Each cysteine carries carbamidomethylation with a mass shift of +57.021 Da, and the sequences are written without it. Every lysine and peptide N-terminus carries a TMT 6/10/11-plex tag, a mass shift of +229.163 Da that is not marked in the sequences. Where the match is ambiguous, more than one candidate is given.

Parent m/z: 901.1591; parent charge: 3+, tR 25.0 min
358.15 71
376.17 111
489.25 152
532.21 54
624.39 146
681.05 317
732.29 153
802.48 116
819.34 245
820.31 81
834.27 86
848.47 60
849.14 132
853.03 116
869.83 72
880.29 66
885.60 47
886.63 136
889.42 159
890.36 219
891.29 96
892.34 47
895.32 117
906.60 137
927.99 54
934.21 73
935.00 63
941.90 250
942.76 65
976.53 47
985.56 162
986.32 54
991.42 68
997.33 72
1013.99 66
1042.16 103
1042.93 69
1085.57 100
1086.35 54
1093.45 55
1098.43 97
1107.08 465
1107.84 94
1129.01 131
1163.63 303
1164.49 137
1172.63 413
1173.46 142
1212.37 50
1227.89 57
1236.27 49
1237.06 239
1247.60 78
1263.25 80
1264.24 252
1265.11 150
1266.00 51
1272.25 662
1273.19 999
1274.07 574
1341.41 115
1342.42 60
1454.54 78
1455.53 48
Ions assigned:
376.17 → y1 +K
489.25 → y2 +I
732.29 → y5 +GGE
819.34 → y6 +S
890.36 → y7 +A
1247.60 → y8 +K
624.39 → y8^2
681.05 → y9^2 +L
802.48 → y11^2 +NE
853.03 → y12^2 +T
991.42 → y14^2 +NY
1042.16 → y15^2 +T
1085.57 → y16^2 +S
1129.01 → y17^2 +S
1172.63 → y18^2 +S
532.21 → b3 +QSS
834.27 → b6 +STN
997.33 → b7 +Y
1098.43 → b8 +T
1212.37 → b9 +N
1341.41 → b10 +E
1454.54 → b11 +L
906.60 → b12^2 +K
941.90 → b13^2 +A
985.56 → b14^2 +S
1013.99 → b15^2 +G
1107.08 → b17^2 +GE
1163.63 → b18^2 +I
976.53 → b14-H2O^2
895.32 → prec-H2O^3
820.31 → y6 iso1
891.29 → y7 iso1
1342.42 → b10 iso1
1455.53 → b11 iso1
Ranking:
1. QSSSTNYTNELKASGGEIK [secure]
PTMs: only the fixed ones
Formula: C107[13C]12H196N27[15N]3O40
Theoretical neutral mass: 2700.4539 Da
Precursor error: +0.6 ppm
Share of listed intensity explained: 50%
Bond coverage: 17 of 18
Protein's organism: Homo sapiens
Measured neutral mass: 2700.455 Da
Stretches of unproven order: G16-E17

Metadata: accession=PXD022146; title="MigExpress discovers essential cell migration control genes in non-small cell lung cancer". The sample under study is from Homo sapiens. Recorded for this sample: material: cultured cells (cell lysate); medium: RPMI with 10% FBS. Enzyme: trypsin. Spectra were recorded on Orbitrap Fusion Lumos using CID fragmentation. Low-resolution MS/MS; allow 0.5 m/z on fragment masses.